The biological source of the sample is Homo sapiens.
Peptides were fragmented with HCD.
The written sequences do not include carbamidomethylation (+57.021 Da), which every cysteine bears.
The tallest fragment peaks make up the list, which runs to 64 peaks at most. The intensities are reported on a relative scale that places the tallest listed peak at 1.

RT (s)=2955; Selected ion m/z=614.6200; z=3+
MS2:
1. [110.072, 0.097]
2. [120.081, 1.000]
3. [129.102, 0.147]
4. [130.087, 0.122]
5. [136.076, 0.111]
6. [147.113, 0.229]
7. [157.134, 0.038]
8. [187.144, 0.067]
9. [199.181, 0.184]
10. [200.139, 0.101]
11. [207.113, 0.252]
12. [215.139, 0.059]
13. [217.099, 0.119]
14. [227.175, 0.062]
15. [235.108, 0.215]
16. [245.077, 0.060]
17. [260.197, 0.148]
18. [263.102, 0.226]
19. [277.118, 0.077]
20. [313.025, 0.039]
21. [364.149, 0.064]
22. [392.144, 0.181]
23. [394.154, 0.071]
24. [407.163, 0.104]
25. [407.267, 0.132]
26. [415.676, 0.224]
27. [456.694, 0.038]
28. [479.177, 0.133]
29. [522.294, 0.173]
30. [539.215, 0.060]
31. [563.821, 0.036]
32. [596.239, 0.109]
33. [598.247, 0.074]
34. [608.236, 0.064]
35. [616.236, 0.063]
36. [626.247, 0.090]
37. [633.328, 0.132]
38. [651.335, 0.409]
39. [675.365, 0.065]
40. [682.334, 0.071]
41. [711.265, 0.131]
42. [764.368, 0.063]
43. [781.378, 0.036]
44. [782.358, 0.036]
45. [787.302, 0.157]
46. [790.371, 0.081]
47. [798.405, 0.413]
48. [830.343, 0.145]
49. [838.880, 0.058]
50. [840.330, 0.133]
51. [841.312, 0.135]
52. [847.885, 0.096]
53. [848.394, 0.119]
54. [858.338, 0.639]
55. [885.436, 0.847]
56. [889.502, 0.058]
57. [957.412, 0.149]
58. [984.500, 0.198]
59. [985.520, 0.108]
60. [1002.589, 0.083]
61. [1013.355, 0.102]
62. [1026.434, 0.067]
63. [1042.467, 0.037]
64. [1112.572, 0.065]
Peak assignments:
120.081	F immonium
885.436	y7
858.338	b8
798.405	y6
651.335	y5
147.113	y1
263.102	b2
235.108	a2
984.500	y8
392.144	internal-FED
522.294	y4
787.302	b7
957.412	b9
260.197	y2
129.102	y1-H2O
830.343	a8
841.312	b8-NH3
479.177	b4
840.330	b8-H2O
633.328	y5-H2O
407.267	y3
130.087	y1-NH3
848.394	y15^2+i
110.072	H immonium
847.885	y15^2
790.371	y14^2
277.118	internal-FE
682.334	y12^2
394.154	b7^2
1026.434	b10-H2O
1112.572	y10
364.149	b3
616.236	b5
245.077	internal-ED
539.215	internal-FEDF
838.880	y15-H2O^2
781.378	y6-NH3
Peptide matches:
1. FDTDHNGAVSFEDFIK | confident, 99%
Formula: C83H116N20O28
Precursor mass error: +6.2 ppm
Intensity explained: 74%
Protein match: Kv channel-interacting protein 4 (KCNIP4, Q6PIL6)